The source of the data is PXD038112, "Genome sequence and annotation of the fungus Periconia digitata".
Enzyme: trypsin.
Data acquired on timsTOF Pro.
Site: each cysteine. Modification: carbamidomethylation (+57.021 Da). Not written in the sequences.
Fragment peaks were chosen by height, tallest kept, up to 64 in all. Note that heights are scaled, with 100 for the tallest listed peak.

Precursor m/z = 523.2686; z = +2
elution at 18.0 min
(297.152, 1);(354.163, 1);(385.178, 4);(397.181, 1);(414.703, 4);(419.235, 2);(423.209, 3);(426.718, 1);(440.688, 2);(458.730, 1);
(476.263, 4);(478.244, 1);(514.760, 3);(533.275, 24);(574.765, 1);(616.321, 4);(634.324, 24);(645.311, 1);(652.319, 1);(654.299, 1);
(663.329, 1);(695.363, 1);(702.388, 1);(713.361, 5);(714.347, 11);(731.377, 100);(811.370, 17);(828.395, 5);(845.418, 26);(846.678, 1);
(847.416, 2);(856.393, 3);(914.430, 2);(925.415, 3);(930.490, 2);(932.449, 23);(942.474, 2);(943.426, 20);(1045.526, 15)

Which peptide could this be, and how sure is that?
LSNPTGGFRP (confident)

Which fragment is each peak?
419.235  y3
476.263  y4
533.275  y5
634.324  y6
731.377  y7
845.418  y8
423.209  y8^2
932.449  y9
616.321  y6-H2O
713.361  y7-H2O
714.347  y7-NH3
828.395  y8-NH3
414.703  y8-NH3^2
914.430  y9-H2O
297.152  b3-H2O
514.760  precursor-NH3^2
1045.526  precursor

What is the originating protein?
60S ribosomal protein L7 (PDIGIT_LOCUS3880, A0A9W4U888), residues 238 to 247.

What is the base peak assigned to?
The m/z 731.377 peak is y7, meaning the last 7 residues (PTGGFRP), charge 1+.

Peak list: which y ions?
y3, y4, y5, y6, y7, y8 and y9.